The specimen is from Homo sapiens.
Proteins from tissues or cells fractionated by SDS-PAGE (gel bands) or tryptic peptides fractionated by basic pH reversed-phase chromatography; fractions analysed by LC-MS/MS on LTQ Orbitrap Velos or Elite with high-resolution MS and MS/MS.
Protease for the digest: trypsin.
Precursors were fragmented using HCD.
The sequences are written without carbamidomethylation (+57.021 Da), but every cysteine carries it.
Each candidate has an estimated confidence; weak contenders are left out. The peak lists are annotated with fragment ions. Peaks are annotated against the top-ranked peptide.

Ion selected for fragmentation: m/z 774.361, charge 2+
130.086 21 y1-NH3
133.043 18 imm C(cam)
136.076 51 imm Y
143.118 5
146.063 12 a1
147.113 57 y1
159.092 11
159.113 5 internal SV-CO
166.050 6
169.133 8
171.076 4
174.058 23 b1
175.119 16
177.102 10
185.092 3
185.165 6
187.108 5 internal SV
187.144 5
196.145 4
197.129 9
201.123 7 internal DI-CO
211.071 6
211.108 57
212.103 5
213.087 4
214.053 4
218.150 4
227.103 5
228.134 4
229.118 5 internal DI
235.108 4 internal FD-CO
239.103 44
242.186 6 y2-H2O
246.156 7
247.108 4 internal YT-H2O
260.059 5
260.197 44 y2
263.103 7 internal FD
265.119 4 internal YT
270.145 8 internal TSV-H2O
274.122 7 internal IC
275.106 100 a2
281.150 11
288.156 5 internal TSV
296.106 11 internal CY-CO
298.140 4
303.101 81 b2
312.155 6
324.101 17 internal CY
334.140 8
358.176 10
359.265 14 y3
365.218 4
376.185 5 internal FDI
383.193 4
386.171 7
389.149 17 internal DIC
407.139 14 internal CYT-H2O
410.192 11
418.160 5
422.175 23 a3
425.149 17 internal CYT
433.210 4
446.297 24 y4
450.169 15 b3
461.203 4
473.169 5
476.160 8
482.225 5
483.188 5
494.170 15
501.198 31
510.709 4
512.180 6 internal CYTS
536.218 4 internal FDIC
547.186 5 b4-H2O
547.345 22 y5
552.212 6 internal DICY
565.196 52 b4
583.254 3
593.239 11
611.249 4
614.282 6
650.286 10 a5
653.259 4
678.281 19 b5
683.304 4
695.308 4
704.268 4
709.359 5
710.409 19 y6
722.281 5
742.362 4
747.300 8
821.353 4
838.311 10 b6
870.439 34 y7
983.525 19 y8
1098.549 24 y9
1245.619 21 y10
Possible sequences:
1. [Acetyl]-MEFDICYTSVLK, very strong, 99%
Matched intensity: 66%